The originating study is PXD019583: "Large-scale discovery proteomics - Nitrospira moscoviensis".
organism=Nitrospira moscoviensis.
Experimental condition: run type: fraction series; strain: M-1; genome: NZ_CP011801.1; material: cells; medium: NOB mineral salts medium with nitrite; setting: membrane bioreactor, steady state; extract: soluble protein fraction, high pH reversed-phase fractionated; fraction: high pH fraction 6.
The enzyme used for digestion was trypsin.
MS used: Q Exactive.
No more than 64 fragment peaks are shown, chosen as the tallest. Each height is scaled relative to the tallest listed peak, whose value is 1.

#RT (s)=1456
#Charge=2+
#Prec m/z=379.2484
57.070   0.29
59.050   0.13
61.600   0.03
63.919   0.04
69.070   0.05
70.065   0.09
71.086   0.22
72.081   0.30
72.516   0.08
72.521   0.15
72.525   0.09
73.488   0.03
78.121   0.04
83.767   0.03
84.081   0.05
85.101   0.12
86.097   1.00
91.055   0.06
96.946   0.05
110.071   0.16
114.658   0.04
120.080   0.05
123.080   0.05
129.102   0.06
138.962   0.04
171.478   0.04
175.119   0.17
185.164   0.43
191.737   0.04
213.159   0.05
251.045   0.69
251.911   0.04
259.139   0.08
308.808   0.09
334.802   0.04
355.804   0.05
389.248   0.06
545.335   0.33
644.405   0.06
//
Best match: IVGVITR (prob. 0.85)
Calculated monoisotopic mass: 756.4858 Da; Mass error: -4.6 ppm; Intensity explained: 46%; Bonds covered: 4 of 6; Protein: CBS domain-containing protein (NITMOv2_1028, A0A0K2G9D0); Protein positions: 413-419
Fragment assignments: 175.12 y1; 389.25 y3; 545.34 y5; 644.41 y6; 213.16 b2; 259.14 y2-NH3; 185.16 a2; 72.08 Imm-V; 86.10 Imm-L/I